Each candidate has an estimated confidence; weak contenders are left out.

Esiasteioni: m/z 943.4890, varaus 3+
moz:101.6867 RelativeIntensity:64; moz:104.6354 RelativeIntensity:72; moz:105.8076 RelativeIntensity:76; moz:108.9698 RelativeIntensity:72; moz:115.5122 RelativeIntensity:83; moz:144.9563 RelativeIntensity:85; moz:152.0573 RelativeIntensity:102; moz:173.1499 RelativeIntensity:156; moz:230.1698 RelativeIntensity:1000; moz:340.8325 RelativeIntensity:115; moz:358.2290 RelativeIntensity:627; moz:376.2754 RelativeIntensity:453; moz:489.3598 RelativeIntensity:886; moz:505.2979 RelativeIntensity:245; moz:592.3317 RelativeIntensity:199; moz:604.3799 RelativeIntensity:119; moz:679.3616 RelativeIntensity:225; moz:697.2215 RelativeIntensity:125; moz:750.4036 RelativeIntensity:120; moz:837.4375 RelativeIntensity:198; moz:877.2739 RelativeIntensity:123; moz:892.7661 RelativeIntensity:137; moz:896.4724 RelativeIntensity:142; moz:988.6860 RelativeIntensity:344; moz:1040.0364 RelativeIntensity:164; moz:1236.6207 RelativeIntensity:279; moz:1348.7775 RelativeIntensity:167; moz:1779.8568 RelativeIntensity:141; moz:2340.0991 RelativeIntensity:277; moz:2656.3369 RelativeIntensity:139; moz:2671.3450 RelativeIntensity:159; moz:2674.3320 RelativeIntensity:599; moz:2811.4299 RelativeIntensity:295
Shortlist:
1. [TMT6plex]-QFSSASSQQGQDEK[TMT6plex]EEDLK[TMT6plex] (confidence 99%)
Molecular formula: C111[13C]12H197N28[15N]3O44
Precursor mass error: +0.3 ppm
Intensity explained: 57%
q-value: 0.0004
From protein: Translation initiation factor eIF2B subunit gamma (EIF2B3, A0A8C0T4V7)
Position in protein: 236-254
Organism: Canis lupus
Precursor neutral mass: 2827.445 Da
Assignments:
230.17  tag ion
489.36  y2
358.23  b1
376.28  y1
2340.10  b17
505.30  b2
679.36  b4
592.33  b3
837.44  b6
1348.78  y7
1040.04  y14^2
750.40  b5

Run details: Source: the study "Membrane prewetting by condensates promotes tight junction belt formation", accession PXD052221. Taxonomy: Canis lupus familiaris. Experimental condition: strain: MDCK-II. enzyme=trypsin. Mass spectrometer used: Orbitrap Fusion Lumos.